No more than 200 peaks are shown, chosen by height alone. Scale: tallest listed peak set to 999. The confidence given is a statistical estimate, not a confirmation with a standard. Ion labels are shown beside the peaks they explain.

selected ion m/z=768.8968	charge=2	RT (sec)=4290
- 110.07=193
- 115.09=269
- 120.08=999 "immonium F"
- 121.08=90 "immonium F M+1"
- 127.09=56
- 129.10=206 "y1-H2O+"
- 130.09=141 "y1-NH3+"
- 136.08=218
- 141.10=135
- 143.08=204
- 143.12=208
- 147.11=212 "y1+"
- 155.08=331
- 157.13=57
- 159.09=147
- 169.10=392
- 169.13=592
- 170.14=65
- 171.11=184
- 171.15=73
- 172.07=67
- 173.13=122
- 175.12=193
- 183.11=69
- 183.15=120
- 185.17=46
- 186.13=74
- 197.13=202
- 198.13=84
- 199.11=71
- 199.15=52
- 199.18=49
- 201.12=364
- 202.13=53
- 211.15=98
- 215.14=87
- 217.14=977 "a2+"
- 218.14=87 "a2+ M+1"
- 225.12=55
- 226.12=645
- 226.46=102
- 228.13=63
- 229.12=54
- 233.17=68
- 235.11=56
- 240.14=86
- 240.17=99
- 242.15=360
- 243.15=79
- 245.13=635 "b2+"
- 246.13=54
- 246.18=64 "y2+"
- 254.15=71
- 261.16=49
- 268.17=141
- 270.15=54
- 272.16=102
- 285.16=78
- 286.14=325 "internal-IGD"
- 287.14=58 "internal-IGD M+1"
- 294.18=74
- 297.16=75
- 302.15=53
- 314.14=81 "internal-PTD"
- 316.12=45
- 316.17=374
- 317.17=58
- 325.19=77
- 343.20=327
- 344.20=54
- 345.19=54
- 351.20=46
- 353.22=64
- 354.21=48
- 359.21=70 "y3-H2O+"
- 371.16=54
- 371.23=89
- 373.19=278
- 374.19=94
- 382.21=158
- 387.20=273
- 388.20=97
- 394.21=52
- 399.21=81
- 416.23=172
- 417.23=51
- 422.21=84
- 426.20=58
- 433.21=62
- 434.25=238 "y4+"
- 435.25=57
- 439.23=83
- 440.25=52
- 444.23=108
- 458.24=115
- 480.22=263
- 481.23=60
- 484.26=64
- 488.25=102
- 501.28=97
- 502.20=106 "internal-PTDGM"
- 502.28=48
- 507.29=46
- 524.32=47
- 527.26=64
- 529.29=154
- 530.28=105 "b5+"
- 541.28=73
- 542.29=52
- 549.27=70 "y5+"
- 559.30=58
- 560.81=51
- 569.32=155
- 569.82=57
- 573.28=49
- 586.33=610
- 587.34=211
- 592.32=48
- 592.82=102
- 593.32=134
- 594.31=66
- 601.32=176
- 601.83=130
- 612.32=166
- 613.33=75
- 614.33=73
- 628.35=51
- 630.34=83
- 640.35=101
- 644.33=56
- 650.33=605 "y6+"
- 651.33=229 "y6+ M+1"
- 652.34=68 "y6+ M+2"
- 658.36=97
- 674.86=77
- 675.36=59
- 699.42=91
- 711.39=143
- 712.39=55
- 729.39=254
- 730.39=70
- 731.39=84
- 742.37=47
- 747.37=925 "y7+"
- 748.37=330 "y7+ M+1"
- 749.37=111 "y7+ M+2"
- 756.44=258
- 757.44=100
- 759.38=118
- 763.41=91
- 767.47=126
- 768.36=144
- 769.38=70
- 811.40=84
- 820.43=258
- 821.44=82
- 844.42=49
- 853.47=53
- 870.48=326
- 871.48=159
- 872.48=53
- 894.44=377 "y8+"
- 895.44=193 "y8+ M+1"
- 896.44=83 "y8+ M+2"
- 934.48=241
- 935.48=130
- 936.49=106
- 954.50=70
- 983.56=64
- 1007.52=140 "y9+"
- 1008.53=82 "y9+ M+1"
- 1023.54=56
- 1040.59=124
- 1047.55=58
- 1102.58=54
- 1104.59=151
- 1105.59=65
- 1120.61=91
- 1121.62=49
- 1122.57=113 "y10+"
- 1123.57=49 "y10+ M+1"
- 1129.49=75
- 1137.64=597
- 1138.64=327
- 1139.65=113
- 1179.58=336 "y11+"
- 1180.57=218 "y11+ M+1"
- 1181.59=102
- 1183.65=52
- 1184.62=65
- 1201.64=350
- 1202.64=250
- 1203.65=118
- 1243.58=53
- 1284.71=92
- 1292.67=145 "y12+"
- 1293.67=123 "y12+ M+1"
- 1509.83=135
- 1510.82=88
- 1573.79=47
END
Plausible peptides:
#1 LMIGDLFPTDGMVK, 0.99
Modified residues: none
Bond coverage: 11 of 13
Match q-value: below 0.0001
Neutral mass: 1535.779 Da
Order not fixed by the main ion series: L1-M2, G11-M12
Probable co-eluting peptide: AAVTPAFAPQFPGLNGLGISM[Oxidation]AR (3+, m/z 768.07): b2+ 143.08, y1+ 175.12, b3+ 242.15, b4+ 343.20, y4+ 480.22, b7+ 658.36, b8+ 729.39, y7+ 763.41, y8+ 820.43, y9+ 934.48, b10+ 954.50, y11+ 1104.59, y12+ 1201.64

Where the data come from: Proteins were subjected to digestion with trypsin. Tandem mass spectra were obtained by HCD.